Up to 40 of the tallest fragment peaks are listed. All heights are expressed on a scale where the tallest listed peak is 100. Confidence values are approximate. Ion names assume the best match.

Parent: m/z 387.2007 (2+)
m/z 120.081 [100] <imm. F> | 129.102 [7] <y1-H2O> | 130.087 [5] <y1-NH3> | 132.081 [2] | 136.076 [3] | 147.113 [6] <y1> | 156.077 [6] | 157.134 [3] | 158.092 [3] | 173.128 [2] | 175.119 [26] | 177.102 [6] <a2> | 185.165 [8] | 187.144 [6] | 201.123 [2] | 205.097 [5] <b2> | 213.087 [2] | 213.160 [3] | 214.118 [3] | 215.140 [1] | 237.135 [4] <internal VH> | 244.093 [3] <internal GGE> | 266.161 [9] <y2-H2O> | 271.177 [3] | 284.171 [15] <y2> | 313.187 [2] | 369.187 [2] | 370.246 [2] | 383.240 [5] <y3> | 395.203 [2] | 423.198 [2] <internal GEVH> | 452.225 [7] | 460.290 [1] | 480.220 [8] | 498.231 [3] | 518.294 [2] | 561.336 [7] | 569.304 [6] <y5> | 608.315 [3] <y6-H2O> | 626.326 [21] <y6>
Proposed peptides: {"FGGEVHK": "very high, 99%"}
Mods: none
Calculated monoisotopic mass: 772.3868 Da
Bonds covered: 5 of 6
Neutral mass: 772.387 Da
Specificity: one end was not made by the enzyme

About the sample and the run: organism=Mus musculus. Protein cleavage by trypsin. Recorded with HCD fragmentation (instrument: Q Exactive).